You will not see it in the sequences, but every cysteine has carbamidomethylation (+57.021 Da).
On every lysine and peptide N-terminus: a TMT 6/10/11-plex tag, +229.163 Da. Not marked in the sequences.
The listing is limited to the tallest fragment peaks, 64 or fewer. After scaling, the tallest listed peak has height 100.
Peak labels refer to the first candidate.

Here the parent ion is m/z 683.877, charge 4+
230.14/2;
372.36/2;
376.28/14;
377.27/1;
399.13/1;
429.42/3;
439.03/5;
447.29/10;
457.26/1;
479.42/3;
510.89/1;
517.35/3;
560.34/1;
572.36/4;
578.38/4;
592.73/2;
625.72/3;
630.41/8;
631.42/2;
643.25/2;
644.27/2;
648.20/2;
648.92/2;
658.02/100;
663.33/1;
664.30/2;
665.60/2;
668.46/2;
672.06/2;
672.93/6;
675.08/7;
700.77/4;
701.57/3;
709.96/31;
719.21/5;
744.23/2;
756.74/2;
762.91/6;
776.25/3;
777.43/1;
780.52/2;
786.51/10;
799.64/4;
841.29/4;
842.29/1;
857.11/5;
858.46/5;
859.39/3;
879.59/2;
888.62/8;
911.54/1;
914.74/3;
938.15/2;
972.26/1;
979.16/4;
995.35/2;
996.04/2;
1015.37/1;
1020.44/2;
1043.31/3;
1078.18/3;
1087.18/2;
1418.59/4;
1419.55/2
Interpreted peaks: 376.28 [y1+ +K], 447.29 [y2+ +A], 578.38 [y3+ +M], 1020.44 [y7+], 1418.59 [y10+ +PWD], 709.96 [y10++], 888.62 [y11++ +K], 517.35 [b3+ +SSI], 630.41 [b4+ +L], 858.46 [b6+ +LD], 658.02 [b8++ +VK], 799.64 [b10++ +PW], 857.11 [b11++ +D], 914.74 [b12++ +D], 979.16 [b13++ +E], 1078.18 [b15++ +TD[Dehydrated]], 700.77 [y10-H2O++], 377.27 [y1+ isotope], 631.42 [b4+ isotope], 859.39 [b6+ isotope], 1419.55 [y10+ isotope]
Putative IDs:
1. SSILLDVKPWDDETD[Dehydrated]MAK [uncertain, 60%]
2. SSILLDVKPWDDET[Dehydrated]DMAK [outside chance, 25%]
Positional isomers that this scan does not fully resolve.
Protein match: Elongation factor 1-beta (EEF1B2, P24534)
Position in protein: 140-157
Taxon: Homo sapiens
Neutral mass: 2731.479 Da

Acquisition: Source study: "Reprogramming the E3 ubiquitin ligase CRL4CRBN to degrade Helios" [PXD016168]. The sample material stems from Homo sapiens. Proteolysis: trypsin. MS instrument: Orbitrap Fusion Lumos | fragmentation: CID. Fragment tolerance: 0.5 m/z.